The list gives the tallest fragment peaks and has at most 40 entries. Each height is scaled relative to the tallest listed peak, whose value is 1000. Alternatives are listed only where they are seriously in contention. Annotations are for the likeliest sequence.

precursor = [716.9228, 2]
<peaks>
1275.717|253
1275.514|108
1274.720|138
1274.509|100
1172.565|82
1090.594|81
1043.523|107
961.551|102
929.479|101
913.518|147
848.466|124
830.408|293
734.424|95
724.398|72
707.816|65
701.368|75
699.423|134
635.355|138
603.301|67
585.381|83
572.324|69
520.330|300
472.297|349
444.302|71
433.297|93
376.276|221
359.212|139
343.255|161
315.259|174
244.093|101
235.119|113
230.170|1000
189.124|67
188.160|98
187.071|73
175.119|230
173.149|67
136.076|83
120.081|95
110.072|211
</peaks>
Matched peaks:
* 230.170 = intact tag
* 472.297 = b2
* 520.330 = y3
* 376.276 = y1
* 315.259 = a1
* 343.255 = b1
* 913.518 = b6
* 635.355 = y4
* 699.423 = b4
* 848.466 = y6
* 961.551 = y7
* 734.424 = y5
* 433.297 = y2
* 585.381 = b3
* 1090.594 = y8
* 444.302 = a2
Match: [+229.1629]-LELNVDSGK[+229.1629]
Confidence: very strong, 99%
Alternatives: -
Modified residues: a TMT 6/10/11-plex tag on the N-terminus and a TMT 6/10/11-plex tag on K9
Monoisotopic mass: 1431.8339 Da
Precursor mass error: -2.0 ppm
Cleavages seen: 8 of 8
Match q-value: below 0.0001
Protein: C4a anaphylatoxin (LOC100059239, A0A9L0R7H5)
Location: 571-579
Stretches of unproven order: none

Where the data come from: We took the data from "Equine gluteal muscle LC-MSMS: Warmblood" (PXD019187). The sample comes from Equus caballus. Recorded for this sample: strain: Warmblood; material: gluteus medius muscle; mixed groups: myofibrillar myopathy and control horses in one TMT10 set; extract: RIPA buffer protein extract, tryptic peptides. Digestion of the proteins employed trypsin. Instrument | Q Exactive HF.